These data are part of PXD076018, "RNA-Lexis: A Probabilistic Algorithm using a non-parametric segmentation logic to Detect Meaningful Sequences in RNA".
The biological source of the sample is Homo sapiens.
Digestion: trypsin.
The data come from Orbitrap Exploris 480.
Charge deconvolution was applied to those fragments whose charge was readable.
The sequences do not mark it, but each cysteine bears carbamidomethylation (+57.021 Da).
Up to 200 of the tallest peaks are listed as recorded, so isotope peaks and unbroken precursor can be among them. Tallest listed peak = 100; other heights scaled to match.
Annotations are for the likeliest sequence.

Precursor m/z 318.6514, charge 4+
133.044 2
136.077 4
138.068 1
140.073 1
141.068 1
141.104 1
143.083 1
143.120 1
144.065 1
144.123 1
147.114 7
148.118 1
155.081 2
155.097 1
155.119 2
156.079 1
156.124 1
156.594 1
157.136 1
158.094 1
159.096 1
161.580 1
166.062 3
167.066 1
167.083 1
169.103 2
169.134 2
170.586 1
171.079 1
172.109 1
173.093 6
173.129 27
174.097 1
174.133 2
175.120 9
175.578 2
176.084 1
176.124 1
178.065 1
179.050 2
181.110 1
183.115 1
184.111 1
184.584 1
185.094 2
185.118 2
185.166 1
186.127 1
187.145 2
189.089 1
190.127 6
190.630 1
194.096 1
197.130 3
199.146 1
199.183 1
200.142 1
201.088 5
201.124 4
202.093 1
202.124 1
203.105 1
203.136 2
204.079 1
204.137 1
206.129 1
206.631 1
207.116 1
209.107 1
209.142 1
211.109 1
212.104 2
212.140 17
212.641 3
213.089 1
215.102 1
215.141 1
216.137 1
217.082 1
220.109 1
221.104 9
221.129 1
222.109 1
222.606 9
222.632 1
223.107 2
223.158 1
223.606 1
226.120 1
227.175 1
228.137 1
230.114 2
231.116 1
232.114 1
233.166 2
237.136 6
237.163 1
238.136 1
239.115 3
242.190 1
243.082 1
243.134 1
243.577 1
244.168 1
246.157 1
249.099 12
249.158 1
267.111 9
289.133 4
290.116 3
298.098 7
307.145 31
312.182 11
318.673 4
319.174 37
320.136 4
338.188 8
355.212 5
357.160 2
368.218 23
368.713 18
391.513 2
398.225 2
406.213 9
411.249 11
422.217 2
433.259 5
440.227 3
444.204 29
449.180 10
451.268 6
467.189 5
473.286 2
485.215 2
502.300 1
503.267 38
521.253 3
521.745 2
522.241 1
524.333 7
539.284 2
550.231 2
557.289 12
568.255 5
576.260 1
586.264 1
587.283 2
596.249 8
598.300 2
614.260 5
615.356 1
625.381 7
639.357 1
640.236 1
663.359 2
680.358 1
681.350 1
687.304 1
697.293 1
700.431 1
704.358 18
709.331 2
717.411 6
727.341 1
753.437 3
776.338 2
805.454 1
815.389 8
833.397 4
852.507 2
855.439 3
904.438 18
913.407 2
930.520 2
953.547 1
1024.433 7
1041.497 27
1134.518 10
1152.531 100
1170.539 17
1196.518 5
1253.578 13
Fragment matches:
133.04 imm C(cam)
147.11 y1
148.12 y1 M+1
175.58 b3-H2O²⁺
184.58 b3²⁺
203.11 a2
213.09 b2-H2O
222.61 y3²⁺
223.11 y3²⁺ M+1
223.61 y3²⁺ M+2
289.13 y2-H2O
290.12 y2-NH3
307.15 y2
444.20 y3
467.19 EHAE internal
485.22 HAEF internal
521.25 y8²⁺
550.23 b5-H2O
557.29 y4
697.29 b6-H2O
704.36 y5
815.39 y6-H2O
833.40 y6
904.44 y7
1041.50 y8
1152.53 y9-H2O
1170.54 y9
Leading candidate: TEHAEFLHCK - 99%
Chemical formula: C55H82N16O17S | Precursor error: +0.0 ppm | Backbone bonds with an ion: 9 of 9 | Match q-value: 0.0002 | Measured neutral mass: 1270.576 Da | Residues whose order the peaks leave open: none